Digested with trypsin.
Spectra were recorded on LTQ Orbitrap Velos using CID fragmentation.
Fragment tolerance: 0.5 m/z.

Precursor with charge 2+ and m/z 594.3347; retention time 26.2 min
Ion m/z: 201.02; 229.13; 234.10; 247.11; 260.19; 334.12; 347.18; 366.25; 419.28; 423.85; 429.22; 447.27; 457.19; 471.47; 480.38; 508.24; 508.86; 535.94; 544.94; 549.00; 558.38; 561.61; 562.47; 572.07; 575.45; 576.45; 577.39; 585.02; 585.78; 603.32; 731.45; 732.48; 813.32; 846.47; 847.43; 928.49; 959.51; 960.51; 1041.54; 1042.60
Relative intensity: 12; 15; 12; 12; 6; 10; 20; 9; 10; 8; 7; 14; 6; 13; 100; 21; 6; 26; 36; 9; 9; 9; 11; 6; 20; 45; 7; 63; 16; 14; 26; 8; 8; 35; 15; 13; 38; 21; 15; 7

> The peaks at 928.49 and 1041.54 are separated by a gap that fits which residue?
Delta = 113.05; match: leucine or isoleucine (L/I) (residue mass 113.08).

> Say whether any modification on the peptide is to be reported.
No, none to report.

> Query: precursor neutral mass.
(m/z − 1.00728) × 2 = 1186.655 Da.

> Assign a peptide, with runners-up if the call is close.
1. VEIDKNTGAIK - 99%

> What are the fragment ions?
[(201.02, "a2"), (229.13, "b2"), (260.19, "y2"), (366.25, "y7²⁺"), (423.85, "y8²⁺"), (429.22, "a4"), (457.19, "b4"), (480.38, "y9²⁺"), (535.94, "y10-H2O²⁺"), (544.94, "y10²⁺"), (585.02, "precursor-H2O²⁺"), (603.32, "y6"), (731.45, "y7"), (732.48, "y7+i"), (846.47, "y8"), (847.43, "y8+i"), (928.49, "b9"), (959.51, "y9"), (960.51, "y9+i"), (1041.54, "b10"), (1042.60, "b10+i")]

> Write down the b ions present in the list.
b2, b4, b9 and b10.

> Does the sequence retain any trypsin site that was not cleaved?
1, after K5.

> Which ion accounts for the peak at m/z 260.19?
m/z 260.19: y2, the last 2 residues (IK), charge 1+.

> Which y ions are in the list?
y2, y6, y7, y8, y9 and y10.